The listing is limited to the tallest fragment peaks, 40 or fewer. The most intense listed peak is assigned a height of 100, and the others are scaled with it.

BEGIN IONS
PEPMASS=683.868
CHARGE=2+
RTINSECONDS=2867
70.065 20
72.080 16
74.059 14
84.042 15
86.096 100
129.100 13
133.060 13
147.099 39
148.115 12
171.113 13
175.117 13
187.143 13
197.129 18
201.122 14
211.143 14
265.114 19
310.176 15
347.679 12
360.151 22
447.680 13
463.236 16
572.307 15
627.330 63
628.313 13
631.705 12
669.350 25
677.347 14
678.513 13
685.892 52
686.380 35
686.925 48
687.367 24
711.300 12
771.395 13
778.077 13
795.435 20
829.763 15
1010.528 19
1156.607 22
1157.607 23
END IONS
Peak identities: 70.065 imm. P; 72.080 imm. V; 86.096 imm. L/I; 211.143 b(2); 310.176 y(2); 572.307 b(5); 627.330 y(11)++; 795.435 y(7); 1156.607 y(10); 1157.607 y(10) M+1
Sequences that fit:
* IPFDVLFGPAYK, 90%
Molecular formula: C69H99N13O16; Calculated monoisotopic mass: 1365.7333 Da; Share of listed intensity explained: 35%; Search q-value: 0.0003

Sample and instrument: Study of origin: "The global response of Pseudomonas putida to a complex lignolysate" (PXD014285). Sample species: Pseudomonas putida KT2440. Experimental condition: strain: KT2440; material: cell pellet; time: 10 hours. The protease used was trypsin. The mass spectrometer was 6550 iFunnel Q-TOF LC/MS.